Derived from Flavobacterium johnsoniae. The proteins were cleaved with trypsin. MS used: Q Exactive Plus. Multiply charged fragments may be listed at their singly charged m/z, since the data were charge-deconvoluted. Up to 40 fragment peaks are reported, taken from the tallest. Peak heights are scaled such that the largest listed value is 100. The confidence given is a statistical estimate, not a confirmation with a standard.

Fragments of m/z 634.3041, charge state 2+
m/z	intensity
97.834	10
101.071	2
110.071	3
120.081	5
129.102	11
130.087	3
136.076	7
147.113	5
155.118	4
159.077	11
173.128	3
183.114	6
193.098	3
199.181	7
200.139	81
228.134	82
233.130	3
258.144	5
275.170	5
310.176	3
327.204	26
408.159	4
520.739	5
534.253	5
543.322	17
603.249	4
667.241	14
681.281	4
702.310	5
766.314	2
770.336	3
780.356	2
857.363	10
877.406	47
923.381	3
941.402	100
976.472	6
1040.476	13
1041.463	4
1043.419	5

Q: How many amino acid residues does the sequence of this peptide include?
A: It has 11 residues.

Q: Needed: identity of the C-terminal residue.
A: Lysine, K.

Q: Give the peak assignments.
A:
* 147.113 = y1
* 275.170 = y2
* 534.253 = y5
* 681.281 = y6
* 941.402 = y8
* 1040.476 = y9
* 520.739 = y9++
* 228.134 = b2
* 327.204 = b3
* 129.102 = y1-H2O
* 130.087 = y1-NH3
* 258.144 = y2-NH3
* 780.356 = y7-CH4SO
* 877.406 = y8-CH4SO
* 923.381 = y8-H2O
* 976.472 = y9-CH4SO
* 310.176 = b3-NH3
* 200.139 = a2
* 408.159 = internal PYM[Oxidation]
* 667.241 = internal PYM[Oxidation]SGD
* 101.071 = immonium Q
* 136.076 = immonium Y

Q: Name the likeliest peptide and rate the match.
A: NIVPYM[Oxidation]SGDQK
Confidence in the match: very strong, 99%

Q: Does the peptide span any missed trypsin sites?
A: Missed sites: 0.

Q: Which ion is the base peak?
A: m/z 941.402 is due to y8, that is, the last 8 residues (PYMSGDQK), charge 1+.

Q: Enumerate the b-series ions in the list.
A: b2 and b3.